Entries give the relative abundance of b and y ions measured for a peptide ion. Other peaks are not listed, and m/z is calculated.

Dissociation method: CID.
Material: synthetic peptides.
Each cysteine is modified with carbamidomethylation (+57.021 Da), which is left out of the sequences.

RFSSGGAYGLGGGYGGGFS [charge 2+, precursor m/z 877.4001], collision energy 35
[304.18,1] [b2],
[367.16,1] [y4],
[391.21,3] [b3],
[424.18,6] [y5],
[478.24,3] [b4],
[535.26,2] [b5],
[587.25,5] [y6],
[592.28,4] [b6],
[644.27,6] [y7],
[663.32,22] [b7],
[665.81,1] [b14(2+)],
[694.32,6] [b15(2+)],
[701.29,15] [y8],
[722.83,6] [b16(2+)],
[751.34,10] [b17(2+)],
[758.31,52] [y9],
[824.88,57] [b18(2+)],
[826.38,45] [b8],
[883.41,9] [b9],
[928.42,37] [y11],
[996.49,100] [b10],
[1053.51,24] [b11],
[1091.48,20] [y12],
[1110.53,14] [b12],
[1162.52,3] [y13],
[1167.55,11] [b13],
[1219.54,3] [y14],
[1276.56,5] [y15],
[1330.62,31] [b14],
[1363.59,3] [y16],
[1387.64,7] [b15],
[1444.66,4] [b16],
[1450.62,2] [y17],
[1501.68,5] [b17]

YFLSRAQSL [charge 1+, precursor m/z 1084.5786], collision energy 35
[311.14,9] [b2],
[347.19,3] [y3],
[424.22,12] [b3],
[511.26,10] [b4],
[574.33,14] [y5],
[661.36,16] [y6],
[667.36,100] [b5],
[738.39,35] [b6],
[774.45,16] [y7],
[866.45,44] [b7],
[921.52,9] [y8],
[953.48,65] [b8]

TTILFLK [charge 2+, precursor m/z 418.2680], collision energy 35
[147.11,2] [y1],
[203.10,30] [b2],
[260.20,2] [y2],
[316.19,3] [b3],
[317.22,3] [y5(2+)],
[367.74,3] [y6(2+)],
[407.27,7] [y3],
[429.27,2] [b4],
[520.35,24] [y4],
[633.43,100] [y5],
[689.42,1] [b6],
[734.48,5] [y6]

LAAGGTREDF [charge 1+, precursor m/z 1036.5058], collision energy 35
[627.36,6] [b7],
[756.40,6] [b8],
[781.35,3] [y7],
[852.38,3] [y8],
[871.43,100] [b9],
[923.42,1] [y9]

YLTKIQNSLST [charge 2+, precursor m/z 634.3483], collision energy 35
[207.10,22] [y2],
[277.15,20] [b2],
[320.18,3] [y3],
[378.20,13] [b3],
[407.21,9] [y4],
[431.25,1] [b7(2+)],
[474.76,7] [b8(2+)],
[496.27,3] [y9(2+)],
[506.30,22] [b4],
[521.26,29] [y5],
[531.30,22] [b9(2+)],
[552.82,10] [y10(2+)],
[574.82,100] [b10(2+)],
[619.38,32] [b5],
[649.32,15] [y6],
[747.44,52] [b6],
[762.40,11] [y7],
[861.48,30] [b7],
[890.49,13] [y8],
[948.51,16] [b8],
[991.54,55] [y9],
[1061.60,88] [b9],
[1148.63,5] [b10]

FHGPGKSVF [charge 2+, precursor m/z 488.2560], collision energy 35
[166.09,14] [y1],
[240.64,2] [y4(2+)],
[265.15,2] [y2],
[269.16,2] [y5(2+)],
[285.13,87] [b2],
[312.67,10] [b6(2+)],
[342.16,16] [b3],
[352.19,1] [y3],
[356.18,3] [b7(2+)],
[405.72,43] [b8(2+)],
[414.72,51] [y8(2+)],
[439.21,3] [b4],
[480.28,58] [y4],
[537.30,1] [y5],
[624.33,14] [b6],
[634.36,14] [y6],
[691.38,100] [y7],
[711.36,2] [b7],
[810.43,14] [b8],
[828.44,2] [y8]

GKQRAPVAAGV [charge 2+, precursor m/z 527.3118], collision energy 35
[175.11,3] [y2],
[186.12,2] [b2],
[246.14,2] [y3],
[271.16,1] [b5(2+)],
[314.18,1] [b3],
[317.18,3] [y4],
[369.22,9] [b7(2+)],
[370.72,2] [y8(2+)],
[404.74,34] [b8(2+)],
[416.25,2] [y5],
[440.26,100] [b9(2+)],
[468.77,52] [b10(2+)],
[470.28,9] [b4],
[498.80,7] [y10(2+)],
[513.30,13] [y6],
[541.32,11] [b5],
[584.34,3] [y7],
[737.44,19] [b7],
[740.44,3] [y8],
[808.48,15] [b8],
[868.50,10] [y9],
[879.52,4] [b9],
[936.54,2] [b10]

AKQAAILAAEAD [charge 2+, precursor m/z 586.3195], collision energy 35
[205.08,6] [y2],
[328.20,1] [b3],
[334.12,4] [y3],
[384.24,12] [b8(2+)],
[399.24,3] [b4],
[405.16,10] [y4],
[419.76,21] [b9(2+)],
[470.27,14] [b5],
[476.20,11] [y5],
[484.28,82] [b10(2+)],
[519.80,100] [b11(2+)],
[550.80,5] [y11(2+)],
[696.44,17] [b7],
[702.37,3] [y7],
[767.48,27] [b8],
[773.40,1] [y8],
[838.51,16] [b9],
[844.44,1] [y9],
[967.56,20] [b10]

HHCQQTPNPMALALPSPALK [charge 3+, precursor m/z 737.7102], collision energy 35
[428.29,2] [y4],
[502.21,4] [b8(2+)],
[550.74,2] [b9(2+)],
[604.86,4] [y12(2+)],
[612.37,55] [y6],
[616.26,8] [b10(2+)],
[651.78,16] [b11(2+)],
[691.27,2] [b5],
[708.32,18] [b12(2+)],
[710.41,8] [y14(2+)],
[725.46,19] [y7],
[743.84,17] [b13(2+)],
[760.93,1] [y15(2+)],
[792.32,6] [b6],
[796.49,17] [y8],
[800.38,100] [b14(2+)],
[892.42,3] [b16(2+)],
[909.58,10] [y9],
[976.47,2] [b18(2+)],
[980.61,8] [y10],
[1003.42,5] [b8],
[1033.01,5] [b19(2+)],
[1208.71,2] [y12]

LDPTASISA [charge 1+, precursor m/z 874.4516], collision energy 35
[498.26,7] [b5],
[549.29,1] [y6],
[585.29,9] [b6],
[646.34,22] [y7],
[698.37,100] [b7],
[785.40,32] [b8]